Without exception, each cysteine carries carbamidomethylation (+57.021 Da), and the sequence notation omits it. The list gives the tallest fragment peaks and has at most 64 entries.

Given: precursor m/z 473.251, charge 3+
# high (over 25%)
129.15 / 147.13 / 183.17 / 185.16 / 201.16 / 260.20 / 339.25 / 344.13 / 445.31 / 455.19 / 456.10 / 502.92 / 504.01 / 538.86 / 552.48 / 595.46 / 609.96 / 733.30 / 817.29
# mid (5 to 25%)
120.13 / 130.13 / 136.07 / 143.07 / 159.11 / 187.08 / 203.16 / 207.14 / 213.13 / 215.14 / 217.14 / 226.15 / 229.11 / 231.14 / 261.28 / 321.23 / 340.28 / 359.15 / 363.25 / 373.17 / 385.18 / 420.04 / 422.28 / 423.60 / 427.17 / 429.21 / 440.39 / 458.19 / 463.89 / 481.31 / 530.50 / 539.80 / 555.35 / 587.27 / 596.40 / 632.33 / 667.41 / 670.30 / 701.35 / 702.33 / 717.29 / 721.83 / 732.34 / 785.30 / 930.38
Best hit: EVLDDLTKEDLK [very high, 99%]
Chemical formula: C61H104N14O24 | Bonds covered: 8 of 11 | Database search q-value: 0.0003 | Protein: E3 ubiquitin-protein ligase listerin (Ltn1, Q6A009) | Residues: 700-711 | Observed mass: 1416.731 Da | Residues whose order the peaks leave open: E1-V2, K8-D10
Fragment annotation:
y1	147.13
y9++	538.86
y10++	595.46
y2	260.20
a2	201.16
y1-H2O	129.15
y6	733.30
y8++	481.31
b2	229.11
y7++	423.60
y5	632.33

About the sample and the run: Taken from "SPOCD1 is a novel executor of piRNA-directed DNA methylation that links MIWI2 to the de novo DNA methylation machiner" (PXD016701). The origin of the sample is Mus musculus. The peptides result from digestion with trypsin. MS/MS on Orbitrap Fusion Lumos, fragmentation by HCD. The fragment scans are low resolution (about ±0.5 m/z).